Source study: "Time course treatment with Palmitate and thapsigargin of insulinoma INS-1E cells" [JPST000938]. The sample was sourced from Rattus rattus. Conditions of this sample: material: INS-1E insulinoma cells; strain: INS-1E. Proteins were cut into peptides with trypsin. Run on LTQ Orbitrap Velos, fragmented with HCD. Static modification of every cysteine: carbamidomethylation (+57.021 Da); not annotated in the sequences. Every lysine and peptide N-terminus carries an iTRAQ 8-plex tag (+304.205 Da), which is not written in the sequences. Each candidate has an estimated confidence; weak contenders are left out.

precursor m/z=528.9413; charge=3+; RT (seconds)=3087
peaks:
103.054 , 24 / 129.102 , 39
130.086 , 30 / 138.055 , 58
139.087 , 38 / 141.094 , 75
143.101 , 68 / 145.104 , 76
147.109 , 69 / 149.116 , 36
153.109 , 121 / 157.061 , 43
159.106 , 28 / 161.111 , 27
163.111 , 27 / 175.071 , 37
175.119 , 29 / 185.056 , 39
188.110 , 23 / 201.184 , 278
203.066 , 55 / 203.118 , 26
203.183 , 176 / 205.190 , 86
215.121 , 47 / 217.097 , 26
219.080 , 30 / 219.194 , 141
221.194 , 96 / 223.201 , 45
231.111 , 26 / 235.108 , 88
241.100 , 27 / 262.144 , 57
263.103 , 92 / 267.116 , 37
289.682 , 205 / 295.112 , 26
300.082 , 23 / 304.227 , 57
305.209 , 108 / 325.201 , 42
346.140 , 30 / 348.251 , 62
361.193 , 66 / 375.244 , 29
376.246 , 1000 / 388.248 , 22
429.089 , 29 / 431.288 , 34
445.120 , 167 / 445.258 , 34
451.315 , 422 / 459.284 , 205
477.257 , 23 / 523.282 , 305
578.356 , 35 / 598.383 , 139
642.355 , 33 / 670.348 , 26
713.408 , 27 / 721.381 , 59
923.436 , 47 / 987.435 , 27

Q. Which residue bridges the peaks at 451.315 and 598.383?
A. The distance between the peaks is 147.068, which fits the residue mass of phenylalanine (F), 147.068.

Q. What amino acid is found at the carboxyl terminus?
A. K (lysine).

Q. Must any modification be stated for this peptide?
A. Yes - oxidation on M2.

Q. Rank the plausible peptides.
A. AM(ox)FDSDFK - 99%

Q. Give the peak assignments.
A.
* 376.246 = b1
* 451.315 = y1
* 523.282 = b2
* 459.284 = b2-CH4SO
* 598.383 = y2
* 305.209 = cleaved tag
* 348.251 = a1
* 721.381 = b4-CH4SO
* 923.436 = b6-CH4SO
* 642.355 = a3
* 987.435 = b6
* 713.408 = y3
* 670.348 = b3

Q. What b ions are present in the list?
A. b1, b2, b3 and b6.